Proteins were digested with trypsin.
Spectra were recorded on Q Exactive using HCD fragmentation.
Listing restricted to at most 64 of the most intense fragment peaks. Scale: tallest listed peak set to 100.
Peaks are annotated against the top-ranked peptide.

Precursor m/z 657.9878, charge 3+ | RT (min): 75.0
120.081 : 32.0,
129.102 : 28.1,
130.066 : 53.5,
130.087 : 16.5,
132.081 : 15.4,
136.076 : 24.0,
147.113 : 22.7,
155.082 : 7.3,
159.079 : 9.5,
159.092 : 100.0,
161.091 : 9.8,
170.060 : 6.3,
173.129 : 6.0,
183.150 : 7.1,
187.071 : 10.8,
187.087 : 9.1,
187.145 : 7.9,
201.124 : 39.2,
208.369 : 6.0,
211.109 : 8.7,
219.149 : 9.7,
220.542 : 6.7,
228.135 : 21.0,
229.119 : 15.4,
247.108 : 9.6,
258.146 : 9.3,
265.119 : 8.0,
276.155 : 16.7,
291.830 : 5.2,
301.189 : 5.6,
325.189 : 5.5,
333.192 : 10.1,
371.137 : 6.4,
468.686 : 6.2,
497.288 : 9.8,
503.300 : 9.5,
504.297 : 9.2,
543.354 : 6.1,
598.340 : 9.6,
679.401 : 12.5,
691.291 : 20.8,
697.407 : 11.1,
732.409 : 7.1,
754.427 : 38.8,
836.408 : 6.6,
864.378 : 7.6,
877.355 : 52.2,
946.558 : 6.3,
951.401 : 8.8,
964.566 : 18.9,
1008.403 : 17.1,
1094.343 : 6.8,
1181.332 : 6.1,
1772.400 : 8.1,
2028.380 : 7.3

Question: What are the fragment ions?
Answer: y1+ = 147.113, y2+ = 276.155, y6+ = 691.291, y8+ = 877.355, y9+ = 1008.403, b4+ = 497.288, b5+ = 598.340, b6+ = 697.407, b7+ = 754.427, b9+ = 964.566, y1-H2O+ = 129.102, y1-NH3+ = 130.087, y2-H2O+ = 258.146, y2-NH3++ = 130.066, y3-H2O++ = 187.087, b6-H2O+ = 679.401, b9-H2O+ = 946.558, a2+ = 219.149, int(GP) = 155.082, int(GE-CO) = 159.079, int(TV-CO) = 173.129, int(GE) = 187.071, int(TV) = 201.124, imm. F = 120.081

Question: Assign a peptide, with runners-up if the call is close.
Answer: FVIHTVGPIMGEGNEDEK, 99%

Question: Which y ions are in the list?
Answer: y1, y2, y6, y8 and y9.

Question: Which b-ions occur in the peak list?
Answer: b4, b5, b6, b7 and b9.